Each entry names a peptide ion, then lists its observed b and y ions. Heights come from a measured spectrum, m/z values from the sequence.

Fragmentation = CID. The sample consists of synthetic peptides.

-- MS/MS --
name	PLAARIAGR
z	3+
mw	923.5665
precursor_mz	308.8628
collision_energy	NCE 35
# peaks
509.3195,30 [b5] 416.2616,30 [y4]
414.2641,620 [y8²⁺] 375.7347,10 [b8²⁺]
357.7221,1000 [y7²⁺] 322.2036,40 [y6²⁺]
303.1775,30 [y3] 255.1634,10 [b5²⁺]
211.1441,50 [b2] 175.1190,30 [y1]

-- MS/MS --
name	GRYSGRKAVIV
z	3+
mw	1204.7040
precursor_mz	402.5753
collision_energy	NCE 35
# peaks
544.8198,1000 [b10²⁺] 488.2778,365 [b9²⁺]
438.7436,75 [b8²⁺] 231.1703,32 [y2]
118.0863,21 [y1]

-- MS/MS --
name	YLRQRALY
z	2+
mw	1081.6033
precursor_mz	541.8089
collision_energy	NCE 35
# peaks
650.3621,110 [y5] 561.3143,10 [b4]
522.3035,30 [y4] 460.2773,1000 [y7²⁺]
451.2720,130 [b7²⁺] 433.2558,50 [b3]
403.7352,150 [y6²⁺] 394.7299,90 [b6²⁺]
359.2114,180 [b5²⁺] 295.1652,20 [y2]
277.1547,20 [b2] 182.0812,30 [y1]

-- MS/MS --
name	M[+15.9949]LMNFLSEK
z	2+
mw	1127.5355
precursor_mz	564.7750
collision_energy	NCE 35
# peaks
982.4373,82 [b8] 981.5074,72 [y8]
868.4233,1000 [y7] 853.3947,41 [b7]
766.3626,134 [b6] 737.3828,557 [y6]
653.2786,93 [b5] 623.3399,144 [y5]
506.2101,93 [b4] 476.2715,186 [y4]
434.7153,31 [y7²⁺] 392.1672,278 [b3]
369.1951,10 [y6²⁺] 363.1874,320 [y3]
276.1554,93 [y2] 261.1267,196 [b2]

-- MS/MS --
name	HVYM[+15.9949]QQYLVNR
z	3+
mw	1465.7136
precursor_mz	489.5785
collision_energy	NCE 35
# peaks
966.4138,85 [b7] 803.3505,169 [b6]
792.4363,85 [y6] 675.2919,68 [b5]
665.3347,271 [y10²⁺] 664.3777,729 [y5]
646.8082,68 [b10²⁺] 589.7868,169 [b9²⁺]
547.2333,119 [b4] 540.2526,508 [b8²⁺]
534.2687,17 [y8²⁺] 501.3144,542 [y4]
483.7105,610 [b7²⁺] 460.7511,102 [y7²⁺]
402.1789,1000 [b6²⁺] 400.1979,68 [b3]
396.7218,153 [y6²⁺] 388.2303,559 [y3]
338.1496,153 [b5²⁺] 332.6925,102 [y5²⁺]
289.1619,136 [y2] 274.1203,68 [b4²⁺]
251.1608,322 [y4²⁺] 237.1346,17 [b2]
175.1190,136 [y1]

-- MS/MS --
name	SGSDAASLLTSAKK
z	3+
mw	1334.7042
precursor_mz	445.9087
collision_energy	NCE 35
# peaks
624.8433,290 [y13²⁺] 596.3326,1000 [y12²⁺]
552.8166,197 [y11²⁺] 534.3246,53 [y5]
459.7846,105 [y9²⁺] 433.2769,26 [y4]
424.2660,39 [y8²⁺] 347.1198,13 [b4]
232.0928,26 [b3] 145.0608,66 [b2]

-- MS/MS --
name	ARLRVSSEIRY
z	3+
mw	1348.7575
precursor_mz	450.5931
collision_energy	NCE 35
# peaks
754.3730,250 [y6] 667.3409,500 [y5]
584.8491,375 [b10²⁺] 580.3090,250 [y4]
561.8170,1000 [y9²⁺] 506.7986,625 [b9²⁺]
427.2243,250 [y7²⁺] 385.7352,250 [b7²⁺]
249.1690,375 [b4²⁺] 228.1455,125 [b2]
182.0812,125 [y1]

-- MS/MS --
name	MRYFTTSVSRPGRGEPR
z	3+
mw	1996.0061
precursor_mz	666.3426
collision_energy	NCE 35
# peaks
1383.6838,10 [b12] 986.4764,20 [b8]
911.9545,70 [b16²⁺] 887.4080,20 [b7]
863.4281,670 [b15²⁺] 855.4395,780 [y15²⁺]
800.3760,120 [b6] 798.9068,340 [b14²⁺]
773.9079,40 [y14²⁺] 770.3961,100 [b13²⁺]
768.4111,110 [y7] 700.3737,20 [y13²⁺]
692.3455,40 [b12²⁺] 649.8499,60 [y12²⁺]
615.3084,1000 [b10²⁺] 614.3369,390 [y5]
598.2806,20 [b4] 537.2579,20 [b9²⁺]
458.2358,30 [y4] 451.2122,10 [b3]
384.7092,20 [y7²⁺] 288.1489,40 [b2]
272.1717,360 [y2]

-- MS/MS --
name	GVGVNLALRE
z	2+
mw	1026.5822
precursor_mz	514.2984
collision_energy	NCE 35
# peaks
880.5363,310 [b9] 871.4996,470 [y8]
814.4781,60 [y7] 724.4352,220 [b8]
715.4097,880 [y6] 611.3511,80 [b7]
601.3668,240 [y5] 540.3140,150 [b6]
488.2827,590 [y4] 485.7876,270 [y9²⁺]
440.7718,1000 [b9²⁺] 436.2534,80 [y8²⁺]
427.2299,210 [b5] 417.2456,270 [y3]
407.7427,50 [y7²⁺] 358.2085,40 [y6²⁺]
313.1870,200 [b4] 304.1616,320 [y2]
214.1186,80 [b3] 157.0972,60 [b2]
148.0604,20 [y1]

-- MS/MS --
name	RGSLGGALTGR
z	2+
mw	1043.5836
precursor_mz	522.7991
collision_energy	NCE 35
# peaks
888.4897,1000 [y10] 870.4792,562 [b10]
831.4683,375 [y9] 813.4577,500 [b9]
744.4363,188 [y8] 712.4100,938 [b8]
631.3522,438 [y7] 599.3260,562 [b7]
574.3307,125 [y6] 528.2889,125 [b6]
471.2674,62 [b5] 446.2722,125 [y4]
414.2459,125 [b4] 407.2325,188 [b9²⁺]
333.1881,125 [y3] 316.1797,250 [y7²⁺]
232.1404,62 [y2] 175.1190,250 [y1]

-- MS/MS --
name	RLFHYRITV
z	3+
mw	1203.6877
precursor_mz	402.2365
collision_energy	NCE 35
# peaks
935.5098,10 [y7] 788.4413,40 [y6]
651.3824,1000 [y5] 554.3198,290 [b4]
544.3116,920 [b8²⁺] 524.8005,10 [y8²⁺]
493.7878,240 [b7²⁺] 488.3191,310 [y4]
468.2585,30 [y7²⁺] 437.2458,290 [b6²⁺]
417.2609,920 [b3] 394.7243,210 [y6²⁺]
359.1952,50 [b5²⁺] 332.2180,10 [y3]
277.6635,600 [b4²⁺] 270.1924,90 [b2]
219.1339,100 [y2] 135.5999,80 [b2²⁺]
118.0863,30 [y1]

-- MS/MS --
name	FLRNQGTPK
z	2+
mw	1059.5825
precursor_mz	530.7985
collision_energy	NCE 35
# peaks
914.4843,30 [b8] 913.5214,30 [y8]
817.4315,1000 [b7] 800.4373,110 [y7]
716.3839,80 [b6] 659.3624,100 [b5]
644.3362,110 [y6] 530.2933,30 [y5]
457.2643,90 [y8²⁺] 417.2609,100 [b3]
409.2194,20 [b7²⁺] 402.2347,50 [y4]
400.7223,70 [y7²⁺] 345.2133,40 [y3]
330.1848,10 [b5²⁺] 261.1598,20 [b2]
244.1656,380 [y2]

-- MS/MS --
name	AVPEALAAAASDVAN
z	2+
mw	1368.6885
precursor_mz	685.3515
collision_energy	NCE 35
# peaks
1237.6423,260 [b14] 1199.5902,20 [y13]
1166.6052,130 [b13] 1067.5367,50 [b12]
973.4949,70 [y11] 952.5098,130 [b11]
902.4578,90 [y10] 865.4778,510 [b10]
794.4407,1000 [b9] 789.3737,400 [y9]
723.4036,710 [b8] 718.3366,340 [y8]
652.3665,320 [b7] 647.2995,720 [y7]
581.3293,380 [b6] 576.2624,850 [y6]
505.2253,370 [y5] 468.2453,60 [b5]
418.1932,50 [y4] 397.2082,20 [b4]
303.1663,20 [y3] 204.0979,20 [y2]

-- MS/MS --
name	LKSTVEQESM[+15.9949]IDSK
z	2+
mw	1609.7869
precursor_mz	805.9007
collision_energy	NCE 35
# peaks
1464.6886,29 [b13] 1377.6566,853 [b12]
1369.6151,1000 [y12] 1282.5831,294 [y11]
1262.6296,265 [b11] 1181.5354,221 [y10]
1149.5457,147 [b10] 1082.4670,868 [y9]
1002.5102,88 [b9] 953.4244,412 [y8]
915.4782,265 [b8] 825.3658,206 [y7]
786.4356,221 [b7] 749.3587,309 [y13²⁺]
732.8480,103 [b13²⁺] 696.3232,368 [y6]
689.3320,88 [b12²⁺] 685.3112,44 [y12²⁺]
658.3770,309 [b6] 641.7952,103 [y11²⁺]
631.8185,59 [b11²⁺] 609.2913,191 [y5]
591.2714,59 [y10²⁺] 575.2764,103 [b10²⁺]
529.3344,279 [b5] 501.7588,44 [b9²⁺]
477.2159,29 [y8²⁺] 462.2558,132 [y4]
458.2427,44 [b8²⁺] 430.2660,44 [b4]
413.1866,74 [y7²⁺] 349.1718,162 [y3]
329.2183,59 [b3] 242.1863,118 [b2]
234.1448,191 [y2]